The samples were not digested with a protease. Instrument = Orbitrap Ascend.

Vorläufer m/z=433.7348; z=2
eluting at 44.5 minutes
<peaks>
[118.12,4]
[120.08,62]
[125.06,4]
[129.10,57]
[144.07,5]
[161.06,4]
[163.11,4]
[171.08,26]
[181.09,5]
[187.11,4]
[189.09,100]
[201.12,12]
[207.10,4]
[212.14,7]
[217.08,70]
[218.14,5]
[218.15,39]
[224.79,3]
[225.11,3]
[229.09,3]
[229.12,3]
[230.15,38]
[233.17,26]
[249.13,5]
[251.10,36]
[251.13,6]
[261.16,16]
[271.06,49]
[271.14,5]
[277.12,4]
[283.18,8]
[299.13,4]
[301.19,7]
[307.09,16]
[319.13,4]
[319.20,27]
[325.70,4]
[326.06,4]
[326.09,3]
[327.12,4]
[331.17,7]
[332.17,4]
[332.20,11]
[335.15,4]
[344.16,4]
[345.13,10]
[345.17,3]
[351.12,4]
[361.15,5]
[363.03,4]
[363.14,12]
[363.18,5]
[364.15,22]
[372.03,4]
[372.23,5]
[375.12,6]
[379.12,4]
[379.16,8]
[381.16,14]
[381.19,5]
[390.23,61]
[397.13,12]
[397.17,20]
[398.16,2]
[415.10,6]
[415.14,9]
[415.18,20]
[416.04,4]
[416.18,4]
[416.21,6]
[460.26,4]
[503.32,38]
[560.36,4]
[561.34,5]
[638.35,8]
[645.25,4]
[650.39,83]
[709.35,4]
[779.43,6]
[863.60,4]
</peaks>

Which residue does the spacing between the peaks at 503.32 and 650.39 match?
Gap of 147.07 observed, consistent with residue mass 147.07 for phenylalanine (F).

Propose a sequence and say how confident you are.
SEFLATKA (confident, 99%)

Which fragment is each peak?
ion	m/z
a2	189.09
y6	650.39
b2	217.08
Imm-F	120.08
y4	390.23
y2	218.15
y5	503.32
int TK	230.15
y3	319.20
int FL-CO	233.17
b3	364.15
int FL	261.16
y2-NH3	201.12
int FLA	332.20
y3-H2O	301.19
int TK-H2O	212.14
y7	779.43
y4-H2O	372.23
int EF-CO	249.13
y4-NH3++	187.11
y6++	325.70
int EF	277.12

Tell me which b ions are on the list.
b2 and b3.

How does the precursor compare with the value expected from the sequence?
Theory gives m/z 433.7345; the error is then +0.6 ppm.